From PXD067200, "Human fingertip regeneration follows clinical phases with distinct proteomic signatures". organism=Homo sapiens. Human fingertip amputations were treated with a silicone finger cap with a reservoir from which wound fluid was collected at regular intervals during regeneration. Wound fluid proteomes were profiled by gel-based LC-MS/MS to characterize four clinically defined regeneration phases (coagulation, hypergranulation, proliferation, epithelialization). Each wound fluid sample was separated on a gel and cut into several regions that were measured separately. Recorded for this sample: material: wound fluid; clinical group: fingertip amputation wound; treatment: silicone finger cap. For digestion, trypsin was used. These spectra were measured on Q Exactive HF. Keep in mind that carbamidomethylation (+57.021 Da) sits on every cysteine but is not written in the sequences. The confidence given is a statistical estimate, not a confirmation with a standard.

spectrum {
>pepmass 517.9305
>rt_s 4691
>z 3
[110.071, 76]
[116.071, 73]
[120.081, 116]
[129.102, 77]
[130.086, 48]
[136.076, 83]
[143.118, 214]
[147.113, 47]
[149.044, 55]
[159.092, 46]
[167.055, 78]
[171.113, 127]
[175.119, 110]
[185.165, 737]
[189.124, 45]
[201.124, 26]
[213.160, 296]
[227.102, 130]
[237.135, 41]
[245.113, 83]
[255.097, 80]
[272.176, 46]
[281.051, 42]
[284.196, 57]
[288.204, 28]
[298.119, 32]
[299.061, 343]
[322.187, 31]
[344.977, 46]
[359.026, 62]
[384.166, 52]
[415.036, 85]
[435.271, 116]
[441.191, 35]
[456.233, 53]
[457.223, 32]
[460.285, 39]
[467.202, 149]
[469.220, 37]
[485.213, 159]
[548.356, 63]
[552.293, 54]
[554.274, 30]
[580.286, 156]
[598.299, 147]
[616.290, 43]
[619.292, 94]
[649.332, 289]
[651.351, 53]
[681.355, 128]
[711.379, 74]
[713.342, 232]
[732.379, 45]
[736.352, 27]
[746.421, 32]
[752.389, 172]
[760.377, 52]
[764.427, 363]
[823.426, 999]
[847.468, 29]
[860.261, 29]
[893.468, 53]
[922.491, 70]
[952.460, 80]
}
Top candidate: [+26.0157]-YGHTLIQPFM[+15.9949]FR - 85%
Modified residues: an acetaldehyde adduct on the N-terminus and oxidation on M10 | Intensity explained: 21% | Bonds covered: 9 of 11 | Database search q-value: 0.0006 | Protein: Myeloperoxidase (MPO, P05164) | Protein positions: 500-511 | Taxon: Homo sapiens | Neutral mass: 1550.770 Da | Order not fixed by the main ion series: Y1-H3
Peak labels: 110.07 -> imm H | 120.08 -> imm F | 136.08 -> imm Y | 175.12 -> y1+ | 322.19 -> y2+ | 384.17 -> b3+ | 467.20 -> b4-H2O+ | 469.22 -> y3+ | 485.21 -> b4+ | 552.29 -> y4-CH4SO+ | 580.29 -> b5-H2O+ | 598.30 -> b5+ | 616.29 -> y4+ | 711.38 -> b6+ | 713.34 -> y5+